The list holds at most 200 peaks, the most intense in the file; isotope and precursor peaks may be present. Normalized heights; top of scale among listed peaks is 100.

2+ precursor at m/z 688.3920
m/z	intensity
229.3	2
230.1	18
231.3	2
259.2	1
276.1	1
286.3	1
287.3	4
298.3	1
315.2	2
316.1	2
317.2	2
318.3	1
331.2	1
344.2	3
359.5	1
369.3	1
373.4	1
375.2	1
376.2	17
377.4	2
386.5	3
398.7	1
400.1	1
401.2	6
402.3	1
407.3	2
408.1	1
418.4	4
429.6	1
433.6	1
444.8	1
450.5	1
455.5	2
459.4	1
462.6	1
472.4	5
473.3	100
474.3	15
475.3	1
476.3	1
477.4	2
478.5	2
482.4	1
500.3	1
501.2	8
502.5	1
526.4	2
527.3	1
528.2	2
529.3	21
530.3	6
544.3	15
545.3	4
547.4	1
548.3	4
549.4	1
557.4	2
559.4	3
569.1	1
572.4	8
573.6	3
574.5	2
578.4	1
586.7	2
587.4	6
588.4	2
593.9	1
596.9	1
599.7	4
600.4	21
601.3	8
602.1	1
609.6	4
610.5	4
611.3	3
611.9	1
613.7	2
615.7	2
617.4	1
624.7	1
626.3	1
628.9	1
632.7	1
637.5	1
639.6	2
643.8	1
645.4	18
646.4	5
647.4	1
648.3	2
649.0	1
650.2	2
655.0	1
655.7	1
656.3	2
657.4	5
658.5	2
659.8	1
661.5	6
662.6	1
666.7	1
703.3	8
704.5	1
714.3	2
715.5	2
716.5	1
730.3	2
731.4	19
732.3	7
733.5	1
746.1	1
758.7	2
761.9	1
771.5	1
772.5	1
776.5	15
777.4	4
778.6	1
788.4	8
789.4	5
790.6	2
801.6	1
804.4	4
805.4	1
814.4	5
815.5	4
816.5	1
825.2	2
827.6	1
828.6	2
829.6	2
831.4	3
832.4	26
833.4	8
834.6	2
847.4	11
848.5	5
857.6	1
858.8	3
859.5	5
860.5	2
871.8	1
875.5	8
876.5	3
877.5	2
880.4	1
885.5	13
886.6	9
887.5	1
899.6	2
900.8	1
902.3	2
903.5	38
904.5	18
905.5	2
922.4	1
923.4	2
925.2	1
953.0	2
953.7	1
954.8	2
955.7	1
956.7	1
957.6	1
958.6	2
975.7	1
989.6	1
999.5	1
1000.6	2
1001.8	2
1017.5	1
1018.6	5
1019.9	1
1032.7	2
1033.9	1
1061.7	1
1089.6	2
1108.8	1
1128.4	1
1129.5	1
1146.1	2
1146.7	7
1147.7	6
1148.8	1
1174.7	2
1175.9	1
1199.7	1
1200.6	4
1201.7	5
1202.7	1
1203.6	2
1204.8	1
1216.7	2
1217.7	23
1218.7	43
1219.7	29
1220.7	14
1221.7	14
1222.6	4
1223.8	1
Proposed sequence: [TMT6plex]-GGGQAMTAPK[TMT6plex] (99%)
Molecular formula: C53[13C]8H104N14[15N]2O17S
Calculated monoisotopic mass: 1374.7695 Da
Share of listed intensity explained: 51%
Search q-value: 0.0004
Peaks accounted for: y1 +K[TMT6plex] 376.2, y2 +P 473.3, y3 +A 544.3, y4 +T 645.4, y5 +M 776.5, y6 +A 847.4, y8 +GQ 1032.7, y9 +G 1089.6, b1 +[TMT6plex]-G 287.3, b2 +G 344.2, b3 +G 401.2, b4 +Q 529.3, b5 +A 600.4, b6 +M 731.4, b7 +T 832.4, b8 +A 903.5, y7-NH3 958.6, b7-H2O 814.4, b8-H2O 885.5, a4 501.2, a5 572.4, a6 703.3, a7 804.4, b3 isotope 402.3, y2 isotope 474.3, b4 isotope 530.3, b5 isotope 601.3, y4 isotope 646.4, b6 isotope 732.3, y5 isotope 777.4, b7 isotope 833.4, y6 isotope 848.5, b8-H2O isotope 886.6, b8 isotope 904.5, y8 isotope 1033.9

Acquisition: The origin of the sample is Pelagomonas calceolata. The study examines how the marine pelagophyte Pelagomonas calceolata acclimates to combined iron and light limitation. Cultures grown at high or low light and iron replete, deplete, or iron-resupplied were sampled at day and night for TMT-labelled proteomics, pooled into five TMT 10-plex sets with internal reference channels and fractionated by high-pH chromatography. Experimental condition: strain: CCMP1756; material: cells; medium: Aquil synthetic seawater; mixed conditions: iron replete, deplete and resupply at high and low light, day and night, plus pooled reference; fraction: 9. Protein digestion was performed with trypsin. Spectra from LTQ Orbitrap Velos, fragmentation method CID. Low-resolution MS/MS; allow 0.5 m/z on fragment masses.